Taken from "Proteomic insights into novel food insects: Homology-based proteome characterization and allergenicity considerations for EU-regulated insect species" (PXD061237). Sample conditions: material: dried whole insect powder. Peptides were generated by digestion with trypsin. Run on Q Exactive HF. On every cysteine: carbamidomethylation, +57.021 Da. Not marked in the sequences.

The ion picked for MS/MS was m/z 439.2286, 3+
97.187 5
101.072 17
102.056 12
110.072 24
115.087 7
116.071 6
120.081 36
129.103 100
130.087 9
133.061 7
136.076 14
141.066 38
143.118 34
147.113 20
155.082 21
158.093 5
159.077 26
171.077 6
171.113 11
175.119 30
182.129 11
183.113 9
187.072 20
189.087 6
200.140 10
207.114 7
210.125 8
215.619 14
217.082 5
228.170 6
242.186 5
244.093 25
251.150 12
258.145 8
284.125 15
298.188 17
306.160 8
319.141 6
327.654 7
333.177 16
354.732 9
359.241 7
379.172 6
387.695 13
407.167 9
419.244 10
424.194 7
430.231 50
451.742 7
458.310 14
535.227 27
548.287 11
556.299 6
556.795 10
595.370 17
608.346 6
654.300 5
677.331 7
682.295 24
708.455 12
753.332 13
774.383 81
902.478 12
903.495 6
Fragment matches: 101.072 = imm Q, 102.056 = imm E, 158.093 = y1-NH3, 159.077 = a2, 175.119 = y1, 187.072 = b2, 210.125 = y3^2+, 306.160 = y2, 387.695 = y6^2+, 419.244 = y3, 451.742 = y7^2+, 548.287 = y4, 556.299 = y9-H2O^2+, 556.795 = y9-NH3^2+, 677.331 = y5, 774.383 = y6, 902.478 = y7
Assignment: ADQVKPEELMR (99%)
Mass error: +2.9 ppm | Bond coverage: 8 of 10 | Protein match: Tripeptidyl-peptidase 2 (GEV33_006779, A0A8J6LBN6) | Neutral mass: 1314.664 Da | Order not fixed by the main ion series: A1-D2, Q3-V4